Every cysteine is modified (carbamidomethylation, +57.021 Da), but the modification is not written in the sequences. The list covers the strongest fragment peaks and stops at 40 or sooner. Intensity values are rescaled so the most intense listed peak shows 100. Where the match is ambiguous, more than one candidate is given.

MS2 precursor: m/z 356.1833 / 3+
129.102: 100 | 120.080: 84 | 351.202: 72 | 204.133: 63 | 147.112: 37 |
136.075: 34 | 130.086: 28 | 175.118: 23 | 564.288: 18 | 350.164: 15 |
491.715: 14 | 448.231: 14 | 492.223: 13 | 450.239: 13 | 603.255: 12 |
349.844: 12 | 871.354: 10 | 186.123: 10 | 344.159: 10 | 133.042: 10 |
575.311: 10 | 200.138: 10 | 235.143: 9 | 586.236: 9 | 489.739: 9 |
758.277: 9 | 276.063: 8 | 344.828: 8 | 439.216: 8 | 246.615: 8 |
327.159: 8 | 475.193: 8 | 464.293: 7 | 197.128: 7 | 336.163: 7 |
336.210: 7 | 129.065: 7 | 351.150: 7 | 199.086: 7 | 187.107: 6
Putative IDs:
- AKCDQIFGK [99%]
Precursor error: +0.3 ppm; Source protein: CAP-G condensin subunit (capg-2, Q20818); Location: 478-486; Precursor neutral mass: 1065.528 Da; Order not fixed by the main ion series: A1-K2, C3-D4
Matched peaks:
120.080,immonium F
129.102,y1-H2O
130.086,y1-NH3
133.042,immonium C(cam)
147.112,y1
186.123,y2-H2O
187.107,y2-NH3
200.138,b2
204.133,y2
276.063,internal CD
351.202,y3
475.193,b4
489.739,y8-NH3²⁺
575.311,y5-NH3
603.255,b5

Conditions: Organism: Caenorhabditis elegans. Experimental condition: material: embryos; treatment: heat stress (26 °C); extract: GFP-Trap immunoprecipitation. Peptides were produced with trypsin as the protease. The instrument in this experiment was Orbitrap Exploris 480; ions were fragmented by HCD.